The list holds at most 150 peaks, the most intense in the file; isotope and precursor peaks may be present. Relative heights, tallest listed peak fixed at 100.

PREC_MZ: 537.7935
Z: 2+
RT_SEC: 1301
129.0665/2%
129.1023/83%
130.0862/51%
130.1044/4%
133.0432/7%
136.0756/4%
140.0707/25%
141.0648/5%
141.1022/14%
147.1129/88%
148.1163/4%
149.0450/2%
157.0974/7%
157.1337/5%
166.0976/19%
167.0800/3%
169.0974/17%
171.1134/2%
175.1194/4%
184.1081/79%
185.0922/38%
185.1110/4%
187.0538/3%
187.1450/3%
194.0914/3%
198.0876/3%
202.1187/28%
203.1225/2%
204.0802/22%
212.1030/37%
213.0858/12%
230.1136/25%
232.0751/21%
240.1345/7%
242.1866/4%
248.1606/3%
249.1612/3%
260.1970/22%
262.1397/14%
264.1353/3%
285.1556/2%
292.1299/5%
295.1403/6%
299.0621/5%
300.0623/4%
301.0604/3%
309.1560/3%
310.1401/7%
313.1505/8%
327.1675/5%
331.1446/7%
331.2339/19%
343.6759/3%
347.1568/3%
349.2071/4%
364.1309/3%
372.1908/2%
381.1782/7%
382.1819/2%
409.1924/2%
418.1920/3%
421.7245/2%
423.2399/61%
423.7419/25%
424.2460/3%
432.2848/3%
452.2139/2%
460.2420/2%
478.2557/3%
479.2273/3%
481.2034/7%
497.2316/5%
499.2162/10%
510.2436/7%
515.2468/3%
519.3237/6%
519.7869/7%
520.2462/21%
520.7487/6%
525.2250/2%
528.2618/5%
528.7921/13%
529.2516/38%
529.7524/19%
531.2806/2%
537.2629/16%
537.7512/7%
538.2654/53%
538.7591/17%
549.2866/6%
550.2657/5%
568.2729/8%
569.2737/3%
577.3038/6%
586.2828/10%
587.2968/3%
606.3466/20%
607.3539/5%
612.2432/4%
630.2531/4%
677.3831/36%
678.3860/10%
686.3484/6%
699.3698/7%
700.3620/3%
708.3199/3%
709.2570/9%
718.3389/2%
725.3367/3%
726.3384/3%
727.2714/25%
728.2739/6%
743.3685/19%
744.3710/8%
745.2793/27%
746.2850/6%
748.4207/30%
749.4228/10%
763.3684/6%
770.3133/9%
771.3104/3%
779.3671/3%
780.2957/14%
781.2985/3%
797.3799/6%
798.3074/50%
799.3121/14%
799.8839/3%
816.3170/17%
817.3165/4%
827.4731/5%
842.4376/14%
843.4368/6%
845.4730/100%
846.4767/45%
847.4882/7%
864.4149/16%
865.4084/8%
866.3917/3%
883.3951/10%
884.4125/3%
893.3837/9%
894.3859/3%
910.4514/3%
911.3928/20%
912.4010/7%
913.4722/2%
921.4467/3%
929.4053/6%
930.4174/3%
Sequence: QTPAASSTAIK
Est. probability: 99%
Mods: none
Elemental formula: C45H79N13O17
Calculated mass: 1073.5717 Da
Mass error: +0.7 ppm
Backbone bonds with an ion: 8 of 10
Precursor neutral mass: 1073.572 Da
Specificity: one end was not made by the enzyme
Residues whose order the peaks leave open: Q1-T2
Fragment assignments:
| m/z | ion |
|---|---|
| 147.1129 | y1 |
| 260.1970 | y2 |
| 331.2339 | y3 |
| 432.2848 | y4 |
| 606.3466 | y6 |
| 677.3831 | y7 |
| 748.4207 | y8 |
| 845.4730 | y9 |
| 423.2399 | y9²⁺ |
| 230.1136 | b2 |
| 327.1675 | b3 |
| 129.1023 | y1-H2O |
| 130.0862 | y1-NH3 |
| 242.1866 | y2-H2O |
| 212.1030 | b2-H2O |
| 213.0858 | b2-NH3 |
| 309.1560 | b3-H2O |
| 310.1401 | b3-NH3 |
| 381.1782 | b4-NH3 |
| 452.2139 | b5-NH3 |
| 797.3799 | b9-H2O |
| 202.1187 | a2 |
| 528.7921 | precursor-H2O²⁺ |
| 141.1022 | internal PA-CO |
| 169.0974 | internal PA |
| 240.1345 | internal PAA |
| 347.1568 | internal ASST |
| 515.2468 | internal PAASST |
| 130.1044 | y1-H2O iso1 |
| 148.1163 | y1 iso1 |
| 203.1225 | a2 iso1 |
| 382.1819 | b4-NH3 iso1 |
| 423.7419 | y9²⁺ iso1 |
| 424.2460 | y9²⁺ iso2 |
| 607.3539 | y6 iso1 |
| 678.3860 | y7 iso1 |
| 749.4228 | y8 iso1 |
| 846.4767 | y9 iso1 |

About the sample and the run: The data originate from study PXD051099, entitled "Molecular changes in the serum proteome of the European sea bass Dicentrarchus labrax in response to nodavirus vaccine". Organism(s): Dicentrarchus labrax. Sample conditions: material: blood serum. Proteolysis was carried out with trypsin. MS used: Orbitrap Exploris 480.